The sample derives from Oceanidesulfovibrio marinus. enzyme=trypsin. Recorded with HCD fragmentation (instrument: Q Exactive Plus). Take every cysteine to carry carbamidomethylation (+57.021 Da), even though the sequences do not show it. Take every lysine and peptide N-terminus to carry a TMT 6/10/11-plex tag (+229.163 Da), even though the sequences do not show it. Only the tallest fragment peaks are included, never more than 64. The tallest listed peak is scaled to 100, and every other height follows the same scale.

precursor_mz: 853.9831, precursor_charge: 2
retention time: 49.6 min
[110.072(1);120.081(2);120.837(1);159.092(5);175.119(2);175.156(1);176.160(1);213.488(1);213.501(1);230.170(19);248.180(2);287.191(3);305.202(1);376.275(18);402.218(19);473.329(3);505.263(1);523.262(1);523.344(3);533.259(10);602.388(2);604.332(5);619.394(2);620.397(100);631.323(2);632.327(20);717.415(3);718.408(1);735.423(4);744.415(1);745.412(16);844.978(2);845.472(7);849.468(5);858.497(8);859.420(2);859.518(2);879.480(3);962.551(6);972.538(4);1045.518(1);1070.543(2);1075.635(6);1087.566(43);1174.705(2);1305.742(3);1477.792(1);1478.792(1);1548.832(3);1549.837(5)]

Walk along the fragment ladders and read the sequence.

Precursor (2+) at m/z 853.9831: neutral mass 1705.952 Da.

y series | from C-terminus | start H2O + H+ (19.018):
y1 376.275: +357.257 = K(+229.16)
y2 523.344: +147.069 = F
y3 620.397: +97.053 = P
y4 735.423: +115.026 = D
y5 849.468: +114.045 = N
y6 962.551: +113.083 = L/I
y7 1075.635: +113.084 = L/I
y8 1174.705: +99.070 = V
y9 1305.742: +131.037 = M
Subtracting the last y ion from MH+: 401.22 = a gap (could be D + G, after taking off the terminal +229.16, in either order)

The b ladder begins at 1.007 (a proton) and is read from the N-terminus:
b1 287.191: +286.184 = G with the terminal +229.16
b2 402.218: +115.027 = D
b3 533.259: +131.041 = M
b4 632.327: +99.068 = V
b5 745.412: +113.085 = L/I
b6 858.497: +113.085 = L/I
b7 972.538: +114.041 = N
b8 1087.566: +115.028 = D
Taking water and the last b ion from MH+ leaves 601.38 = a stretch that the mass alone does not identify

Spectrum assigned to GDMVILNDPFK (calc. 1705.948 Da). Note that the steps do not separate L from I.

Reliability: 0.99
Assigned peaks: y3 at 620.397, b8 at 1087.566, b4 at 632.327, b2 at 402.218, intact tag at 230.170, y1 at 376.275, b5 at 745.412, b3 at 533.259, b6 at 858.497, prec-NH3^2 at 845.472, y6 at 962.551, y7 at 1075.635, y5 at 849.468, a4 at 604.332, b7 at 972.538, y4 at 735.423, y4-H2O at 717.415, y9 at 1305.742, b1 at 287.191, y2 at 523.344, b8-NH3 at 1070.543, prec-H2O^2 at 844.978, y3-H2O at 602.388, y8 at 1174.705, imm F at 120.081, a3 at 505.263